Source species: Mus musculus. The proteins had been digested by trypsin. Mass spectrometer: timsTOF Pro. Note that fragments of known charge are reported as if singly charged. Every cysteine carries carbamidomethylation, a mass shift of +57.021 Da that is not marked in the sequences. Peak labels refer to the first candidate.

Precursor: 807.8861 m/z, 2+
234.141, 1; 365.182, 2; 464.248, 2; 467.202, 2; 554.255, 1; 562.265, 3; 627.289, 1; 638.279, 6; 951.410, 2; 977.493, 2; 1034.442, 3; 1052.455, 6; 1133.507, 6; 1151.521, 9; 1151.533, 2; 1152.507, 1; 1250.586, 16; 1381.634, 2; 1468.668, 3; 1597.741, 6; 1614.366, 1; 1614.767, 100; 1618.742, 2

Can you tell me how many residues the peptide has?
A total of 14 residues.

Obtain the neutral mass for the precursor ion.
1613.758 Da, obtained as 2 × (m/z − 1.00728).

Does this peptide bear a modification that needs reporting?
None to report.

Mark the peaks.
234.141: y2 +SK | 365.182: y3 +M | 464.248: y4 +V | 977.493: y9 | 638.279: b5 | 951.410: b8 +PSE | 1052.455: b9 +T | 1151.521: b10 +V | 1250.586: b11 +V | 1381.634: b12 +M | 1468.668: b13 +S | 467.202: b8-H2O++ | 1034.442: b9-H2O | 1133.507: b10-H2O | 1614.767: precursor

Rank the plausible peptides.
RSCPHPSETVVMSK (99%)

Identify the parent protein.
Epididymal secretory glutathione peroxidase (Gpx5, P21765), residues 154 to 167.

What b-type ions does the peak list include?
b5, b8, b9, b10, b11, b12 and b13.